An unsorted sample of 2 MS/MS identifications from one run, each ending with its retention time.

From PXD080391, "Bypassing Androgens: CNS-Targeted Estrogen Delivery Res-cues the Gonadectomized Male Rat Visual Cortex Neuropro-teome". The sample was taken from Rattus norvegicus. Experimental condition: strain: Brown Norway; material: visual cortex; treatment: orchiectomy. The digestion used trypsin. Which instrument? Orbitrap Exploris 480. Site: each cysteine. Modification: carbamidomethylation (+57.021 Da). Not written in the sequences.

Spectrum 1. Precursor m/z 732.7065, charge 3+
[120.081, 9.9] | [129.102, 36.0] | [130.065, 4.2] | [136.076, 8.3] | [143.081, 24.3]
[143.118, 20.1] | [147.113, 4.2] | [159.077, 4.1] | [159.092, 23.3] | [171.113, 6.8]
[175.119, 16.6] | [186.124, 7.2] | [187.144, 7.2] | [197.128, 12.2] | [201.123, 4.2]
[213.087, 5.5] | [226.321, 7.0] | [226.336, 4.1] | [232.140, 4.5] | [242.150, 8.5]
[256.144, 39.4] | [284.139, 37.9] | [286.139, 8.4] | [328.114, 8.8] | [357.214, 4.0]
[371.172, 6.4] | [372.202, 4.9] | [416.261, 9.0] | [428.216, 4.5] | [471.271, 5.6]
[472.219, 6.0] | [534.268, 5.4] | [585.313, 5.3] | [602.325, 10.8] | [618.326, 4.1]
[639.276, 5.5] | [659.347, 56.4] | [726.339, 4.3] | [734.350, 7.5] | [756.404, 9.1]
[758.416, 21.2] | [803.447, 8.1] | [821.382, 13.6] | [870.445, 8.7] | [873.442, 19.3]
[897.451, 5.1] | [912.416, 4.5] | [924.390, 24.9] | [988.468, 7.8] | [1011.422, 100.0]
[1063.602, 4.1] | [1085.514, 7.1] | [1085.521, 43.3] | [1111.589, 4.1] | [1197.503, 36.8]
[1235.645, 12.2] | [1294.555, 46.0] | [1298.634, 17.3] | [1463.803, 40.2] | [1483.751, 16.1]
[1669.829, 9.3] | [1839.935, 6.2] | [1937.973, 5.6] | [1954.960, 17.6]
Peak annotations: {"175.12": "y1 +R", "232.14": "y2 +G", "416.26": "y4 +AL", "602.33": "y6 +GE", "659.35": "y7 +G", "758.42": "y8 +V", "873.44": "y9 +D", "988.47": "y10 +D", "1085.52": "y11 +P", "1298.63": "y13 +VN", "1483.75": "y15 +GK", "1669.83": "y16 +W", "1839.94": "y18 +GL", "1954.96": "y19 +N[+0.9840]", "143.08": "b2 +AA", "242.15": "b3 +V", "1111.59": "b11", "428.22": "y9-18(2+)", "286.14": "int(AVN[+0.9840])", "328.11": "int(PDD)", "372.20": "int(WGK)", "471.27": "int(WGKV)", "472.22": "int(N[+0.9840]GLW)", "159.09": "immonium W"}
Top candidate: AAVN[+0.9840]GLWGKVNPDDVGGEALGR
Reliability: 0.98
Eluted at 71.8 min

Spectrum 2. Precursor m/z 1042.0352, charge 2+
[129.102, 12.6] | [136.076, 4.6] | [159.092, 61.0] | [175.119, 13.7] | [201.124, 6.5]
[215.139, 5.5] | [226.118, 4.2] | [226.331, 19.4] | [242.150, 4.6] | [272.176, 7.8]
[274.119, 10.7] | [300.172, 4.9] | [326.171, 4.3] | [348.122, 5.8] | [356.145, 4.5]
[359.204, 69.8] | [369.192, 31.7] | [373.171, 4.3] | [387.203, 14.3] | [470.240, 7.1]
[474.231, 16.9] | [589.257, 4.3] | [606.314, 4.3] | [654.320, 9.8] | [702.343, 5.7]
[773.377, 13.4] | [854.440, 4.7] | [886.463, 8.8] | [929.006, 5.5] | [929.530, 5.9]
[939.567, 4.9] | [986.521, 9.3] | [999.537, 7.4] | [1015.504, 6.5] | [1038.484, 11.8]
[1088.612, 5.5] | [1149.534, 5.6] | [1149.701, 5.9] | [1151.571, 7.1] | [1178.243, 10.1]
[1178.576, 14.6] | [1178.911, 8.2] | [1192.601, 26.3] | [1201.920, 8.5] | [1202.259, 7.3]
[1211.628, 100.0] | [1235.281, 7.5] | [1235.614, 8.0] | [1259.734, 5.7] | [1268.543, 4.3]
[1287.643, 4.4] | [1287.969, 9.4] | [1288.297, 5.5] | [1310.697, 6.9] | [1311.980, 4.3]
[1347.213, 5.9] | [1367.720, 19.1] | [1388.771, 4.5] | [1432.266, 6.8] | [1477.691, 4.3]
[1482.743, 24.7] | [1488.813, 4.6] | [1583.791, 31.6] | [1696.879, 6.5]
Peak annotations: {"175.12": "y1 +R", "359.20": "y3 +PS", "474.23": "y4 +D", "589.26": "y5 +D", "702.34": "y6 +L", "886.46": "y8 +IA", "1015.50": "y9 +E", "1211.63": "y11 +PV", "606.31": "y11(2+)", "1367.72": "y13 +GV", "1482.74": "y14 +N[+0.9840]", "1583.79": "y15 +T", "1696.88": "y16 +L", "201.12": "b2 +IS", "387.20": "b3 +W", "773.38": "b7", "1310.70": "b12", "369.19": "b3-18", "854.44": "b8-18", "215.14": "int(LT)", "272.18": "int(WL-28)", "274.12": "int(SW)", "300.17": "int(WL)", "326.17": "int(PVE)", "373.17": "int(TN[+0.9840]GV)", "159.09": "immonium W"}
Top candidate: ISWLTN[+0.9840]GVPVEIALDDPSR
Reliability: 0.99
Eluted at 96.5 min